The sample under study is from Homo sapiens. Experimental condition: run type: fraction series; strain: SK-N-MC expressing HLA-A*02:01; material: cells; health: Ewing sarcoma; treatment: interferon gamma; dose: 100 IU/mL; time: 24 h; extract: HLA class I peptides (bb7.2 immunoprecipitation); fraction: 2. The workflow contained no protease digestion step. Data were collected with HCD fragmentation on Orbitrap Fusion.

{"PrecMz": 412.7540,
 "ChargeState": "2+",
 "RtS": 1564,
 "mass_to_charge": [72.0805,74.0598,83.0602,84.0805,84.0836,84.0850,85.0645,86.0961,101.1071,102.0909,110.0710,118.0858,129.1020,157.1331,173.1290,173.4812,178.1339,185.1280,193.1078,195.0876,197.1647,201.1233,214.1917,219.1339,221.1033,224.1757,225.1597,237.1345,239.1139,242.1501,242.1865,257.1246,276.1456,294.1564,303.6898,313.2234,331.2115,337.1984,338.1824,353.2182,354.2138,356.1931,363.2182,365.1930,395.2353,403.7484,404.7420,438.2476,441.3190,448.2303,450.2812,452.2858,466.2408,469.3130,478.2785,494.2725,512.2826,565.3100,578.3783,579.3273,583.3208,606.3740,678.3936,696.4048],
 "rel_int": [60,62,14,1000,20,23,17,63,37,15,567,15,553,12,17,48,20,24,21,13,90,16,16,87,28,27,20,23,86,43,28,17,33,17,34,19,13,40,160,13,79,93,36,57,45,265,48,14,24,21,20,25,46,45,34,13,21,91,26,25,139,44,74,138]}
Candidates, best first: {"KLAGVHTV": "firm"}
Modified residues: none | Monoisotopic mass: 823.4916 Da | Matched intensity: 74% | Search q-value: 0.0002 | Protein's organism: Homo sapiens | Observed mass: 823.493 Da
Explained peaks:
Imm-V: 72.08
Imm-T: 74.06
Imm-K-NH3: 84.08
Imm-L/I: 86.10
a1: 101.11
Imm-H: 110.07
y1: 118.09
internal LA-CO: 157.13
internal LA: 185.13
y2-H2O: 201.12
a2: 214.19
y2: 219.13
internal HT-H2O: 221.10
b2-H2O: 224.18
b2-NH3: 225.16
internal VH: 237.13
internal HT: 239.11
internal LAG: 242.15
b2: 242.19
internal GVH: 294.16
b6 2+: 303.69
b3: 313.22
y3-H2O: 338.18
b4-NH3: 353.22
b7 2+: 354.21
y3: 356.19
internal AGVH: 365.19
parent-H2O 2+: 403.75
a5: 441.32
b5-NH3: 452.29
b5: 469.31
y5-H2O: 494.27
y5: 512.28
y6-H2O: 565.31
a6: 578.38
y6: 583.32
b6: 606.37
y7-H2O: 678.39
y7: 696.40